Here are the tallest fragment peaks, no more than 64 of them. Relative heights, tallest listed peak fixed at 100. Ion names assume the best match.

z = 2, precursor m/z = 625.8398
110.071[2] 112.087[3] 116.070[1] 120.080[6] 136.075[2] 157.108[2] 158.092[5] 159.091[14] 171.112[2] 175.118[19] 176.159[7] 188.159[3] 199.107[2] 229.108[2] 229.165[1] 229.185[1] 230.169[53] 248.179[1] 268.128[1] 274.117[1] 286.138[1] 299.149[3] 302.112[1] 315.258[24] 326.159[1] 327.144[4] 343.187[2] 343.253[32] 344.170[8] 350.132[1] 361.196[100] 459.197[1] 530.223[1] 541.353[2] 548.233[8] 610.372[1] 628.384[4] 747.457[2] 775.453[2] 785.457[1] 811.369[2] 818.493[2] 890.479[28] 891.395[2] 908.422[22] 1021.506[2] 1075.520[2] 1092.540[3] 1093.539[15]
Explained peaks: 175.118 (y1 +R), 361.196 (y2 +W), 811.369 (y6), 908.422 (y7 +P), 343.253 (b1 +(+229.16)-L), 541.353 (b3 +PT), 628.384 (b4 +S), 775.453 (b5 +F), 890.479 (b6 +D), 157.108 (y1-H2O), 158.092 (y1-NH3), 343.187 (y2-H2O), 344.170 (y2-NH3), 459.197 (y3-NH3), 891.395 (y7-NH3), 610.372 (b4-H2O), 315.258 (a1), 747.457 (a5), 171.112 (internal PT-CO), 199.107 (internal PT), 268.128 (internal PTS-H2O), 274.117 (internal DW-CO), 286.138 (internal PTS), 302.112 (internal DW), 350.132 (internal SFD), 548.233 (internal PTSFD), 112.087 (imm(R-NH3)), 120.080 (imm(F)), 159.091 (imm(W)), 230.169 (cleaved tag)
Putative peptide: (+229.16)-LPTSFDWR (0.99)
PTMs: a TMT 6/10/11-plex tag on the N-terminus
Chemical formula: C56[13C]4H88N13[15N]O15
Calculated monoisotopic mass: 1249.6658 Da
Precursor error: -0.6 ppm
Explained intensity: 86%
Organism: Nematostella vectensis
Neutral mass: 1249.665 Da

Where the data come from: The sample was sourced from Nematostella vectensis. Sample details: material: decellularized mesoglea (extracellular matrix). Proteolysis: trypsin. Instrument | Q Exactive.